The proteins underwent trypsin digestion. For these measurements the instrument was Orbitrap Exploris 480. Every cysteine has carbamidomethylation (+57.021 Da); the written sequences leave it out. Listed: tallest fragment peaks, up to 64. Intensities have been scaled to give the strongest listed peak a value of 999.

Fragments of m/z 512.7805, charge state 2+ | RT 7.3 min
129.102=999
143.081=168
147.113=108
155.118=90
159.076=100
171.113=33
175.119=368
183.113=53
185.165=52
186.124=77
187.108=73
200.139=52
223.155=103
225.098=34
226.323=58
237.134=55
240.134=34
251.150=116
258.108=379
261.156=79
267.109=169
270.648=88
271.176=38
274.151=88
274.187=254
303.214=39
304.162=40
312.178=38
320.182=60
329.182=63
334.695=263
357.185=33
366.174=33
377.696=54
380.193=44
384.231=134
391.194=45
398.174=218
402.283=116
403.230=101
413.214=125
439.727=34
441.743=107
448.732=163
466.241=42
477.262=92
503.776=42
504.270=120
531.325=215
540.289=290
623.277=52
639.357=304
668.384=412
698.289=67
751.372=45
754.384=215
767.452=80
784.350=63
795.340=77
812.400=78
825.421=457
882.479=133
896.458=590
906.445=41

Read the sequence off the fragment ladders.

The neutral mass calculated from the precursor m/z 512.7805 and charge 2+ is 1023.546 Da.

y ladder as read from the C-terminus, with water plus a proton (19.018) as the base:
y1 175.119: +156.101 = R
y2 274.187: +99.068 = V
y3 403.230: +129.043 = E
y4 540.289: +137.059 = H
y5 639.357: +99.068 = V
y6 754.384: +115.027 = D
y7 825.421: +71.037 = A
y8 896.458: +71.037 = A
Interval from the last y ion to the full peptide (MH+): 128.10 = K

Reading from the N-terminal end, the b series starts at a proton (1.007):
b2 200.139: +199.132 = a gap that fits A + K (order open)
b3 271.176: +71.037 = A
b 751.372: +480.196 = a gap that this step does not resolve
Remainder from the last b ion to MH+ minus water: 255.17 = a gap that fits R + V (order open)

The peptide assignment is KAADVHEVR, for which the calculated mass is 1023.546 Da.

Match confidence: high, 99%
Labelled peaks: 175.12 = y1+, 183.11 = b2-NH3+, 200.14 = b2+, 258.11 = int AAD, 270.65 = y4++, 271.18 = b3+, 274.19 = y2+, 320.18 = y5++, 366.17 = int VHE, 377.70 = y6++, 403.23 = y3+, 413.21 = y7++, 439.73 = y8-H2O++, 448.73 = y8++, 503.78 = precursor-H2O++, 504.27 = precursor-NH3++, 540.29 = y4+, 639.36 = y5+, 751.37 = b7+, 754.38 = y6+, 825.42 = y7+, 896.46 = y8+